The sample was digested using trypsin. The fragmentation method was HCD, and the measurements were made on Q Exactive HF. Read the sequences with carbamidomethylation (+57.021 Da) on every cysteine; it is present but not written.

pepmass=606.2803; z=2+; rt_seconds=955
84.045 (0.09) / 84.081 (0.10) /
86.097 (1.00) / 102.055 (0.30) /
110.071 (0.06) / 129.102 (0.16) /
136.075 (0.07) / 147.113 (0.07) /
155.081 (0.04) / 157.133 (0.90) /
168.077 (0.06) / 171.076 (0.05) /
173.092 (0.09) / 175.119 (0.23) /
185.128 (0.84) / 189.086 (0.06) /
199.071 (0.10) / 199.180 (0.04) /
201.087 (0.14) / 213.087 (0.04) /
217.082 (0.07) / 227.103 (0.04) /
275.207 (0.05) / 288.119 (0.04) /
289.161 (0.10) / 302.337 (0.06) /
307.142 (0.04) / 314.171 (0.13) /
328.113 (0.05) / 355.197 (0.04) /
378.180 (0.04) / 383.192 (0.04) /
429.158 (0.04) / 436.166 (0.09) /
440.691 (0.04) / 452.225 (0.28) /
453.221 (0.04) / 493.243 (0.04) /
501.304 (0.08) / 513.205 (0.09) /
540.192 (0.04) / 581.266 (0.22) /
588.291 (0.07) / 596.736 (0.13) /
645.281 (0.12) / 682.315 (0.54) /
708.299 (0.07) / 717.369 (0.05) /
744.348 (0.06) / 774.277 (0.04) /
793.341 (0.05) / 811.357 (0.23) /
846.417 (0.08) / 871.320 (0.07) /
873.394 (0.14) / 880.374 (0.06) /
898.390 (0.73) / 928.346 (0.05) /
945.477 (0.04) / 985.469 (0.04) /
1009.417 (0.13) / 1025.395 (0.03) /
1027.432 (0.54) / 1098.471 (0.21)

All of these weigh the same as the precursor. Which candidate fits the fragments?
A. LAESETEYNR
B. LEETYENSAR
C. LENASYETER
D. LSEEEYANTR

A, LAESETEYNR.

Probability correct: 0.99
Peak identities:
m/z 84.045: imm(E-H2O)
m/z 86.097: imm(L/I)
m/z 102.055: imm(E)
m/z 136.075: imm(Y)
m/z 157.133: a2+
m/z 173.092: int. AE-CO
m/z 175.119: y1+
m/z 185.128: b2+
m/z 189.086: int. ES-CO
m/z 199.071: int. ES-H2O
m/z 201.087: int. AE
m/z 217.082: int. ES
m/z 288.119: int. AES
m/z 289.161: y2+
m/z 314.171: b3+
m/z 383.192: b4-H2O+
m/z 440.691: y7-H2O++
m/z 452.225: y3+
m/z 581.266: y4+
m/z 682.315: y5+
m/z 793.341: y6-H2O+
m/z 811.357: y6+
m/z 880.374: y7-H2O+
m/z 898.390: y7+
m/z 1009.417: y8-H2O+
m/z 1027.432: y8+
m/z 1098.471: y9+
Likely also present: TREEEVEVESEPEKK/3 at m/z 606.63, with y1+ 147.113, y2+ 275.207, y4+ 501.304, b5+ 645.281, b6+ 744.348, y7+ 846.417, b7+ 873.394